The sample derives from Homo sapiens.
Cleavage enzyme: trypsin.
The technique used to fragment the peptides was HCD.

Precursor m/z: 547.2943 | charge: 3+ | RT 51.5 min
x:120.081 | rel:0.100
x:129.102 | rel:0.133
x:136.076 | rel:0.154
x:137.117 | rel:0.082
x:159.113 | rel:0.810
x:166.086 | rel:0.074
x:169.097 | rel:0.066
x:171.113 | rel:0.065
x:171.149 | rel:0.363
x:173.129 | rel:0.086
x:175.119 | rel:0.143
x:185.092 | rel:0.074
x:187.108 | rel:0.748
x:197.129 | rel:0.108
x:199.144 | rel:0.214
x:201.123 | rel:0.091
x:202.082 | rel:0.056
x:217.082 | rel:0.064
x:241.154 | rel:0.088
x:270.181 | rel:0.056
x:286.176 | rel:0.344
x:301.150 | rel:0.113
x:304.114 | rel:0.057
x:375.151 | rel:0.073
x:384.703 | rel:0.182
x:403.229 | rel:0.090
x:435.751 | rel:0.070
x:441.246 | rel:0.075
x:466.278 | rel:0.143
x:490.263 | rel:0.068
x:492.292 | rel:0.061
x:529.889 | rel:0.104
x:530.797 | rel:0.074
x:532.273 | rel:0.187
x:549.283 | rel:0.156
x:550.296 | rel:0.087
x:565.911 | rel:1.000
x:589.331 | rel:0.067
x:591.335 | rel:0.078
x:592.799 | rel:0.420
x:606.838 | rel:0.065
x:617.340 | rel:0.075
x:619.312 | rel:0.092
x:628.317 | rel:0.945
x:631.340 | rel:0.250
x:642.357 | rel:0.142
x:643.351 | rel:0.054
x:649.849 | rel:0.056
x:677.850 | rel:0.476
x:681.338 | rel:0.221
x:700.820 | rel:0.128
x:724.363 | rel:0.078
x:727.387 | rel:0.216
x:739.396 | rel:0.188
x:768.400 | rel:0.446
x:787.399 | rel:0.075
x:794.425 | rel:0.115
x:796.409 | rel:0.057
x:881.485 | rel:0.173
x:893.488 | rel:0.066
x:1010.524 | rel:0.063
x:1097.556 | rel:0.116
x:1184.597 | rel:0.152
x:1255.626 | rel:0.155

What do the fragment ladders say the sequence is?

The precursor's neutral mass is 1638.861 Da, given m/z 547.2943 and charge 3+.

Stepping through the y ions from the C-terminus, beginning from water plus a proton (19.018):
y1 175.119: +156.101 = R
y3 403.229: +228.110 = a mass that would fit D + L/I, or E + V, or M + P
y4 532.273: +129.044 = E
y5 631.340: +99.067 = V
y6 768.400: +137.060 = H
y7 881.485: +113.085 = L/I
y8 1010.524: +129.039 = E
y9 1097.556: +87.032 = S
y10 1184.597: +87.041 = S
y11 1255.626: +71.029 = A
From the final y ion to the whole peptide (MH+): 384.24 = a gap that this step does not resolve

b series | from N-terminus | start H+ (1.007):
b2 187.108: +186.101 = a mass that would fit S + V
b3 286.176: +99.068 = V

b 286.176 plus y 1255.626 differs from the neutral mass plus two protons by 99.07 = V

The steps fix [186.101]VVASSELHVE[228.110]R, where a mass stands for residues that they leave open. I and L are not distinguished.

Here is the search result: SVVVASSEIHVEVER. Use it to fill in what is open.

SV accounts for the 186.101 gap (calc. 186.100).
VE accounts for the 228.110 gap (calc. 228.111).
Peptide mass: 1638.858 Da (calculated).

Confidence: 99%
What each peak is: 175.119 -> y1 | 403.229 -> y3 | 532.273 -> y4 | 631.340 -> y5 | 768.400 -> y6 | 384.703 -> y6^2 | 881.485 -> y7 | 441.246 -> y7^2 | 1010.524 -> y8 | 1097.556 -> y9 | 549.283 -> y9^2 | 1184.597 -> y10 | 592.799 -> y10^2 | 1255.626 -> y11 | 628.317 -> y11^2 | 677.850 -> y12^2 | 727.387 -> y13^2 | 187.108 -> b2 | 286.176 -> b3 | 619.312 -> y11-H2O^2 | 169.097 -> b2-H2O | 159.113 -> a2 | 171.113 -> int. VA | 171.149 -> int. VV-CO | 199.144 -> int. VV | 217.082 -> int. SE | 270.181 -> int. VVA | 304.114 -> int. SSE | 375.151 -> int. ASSE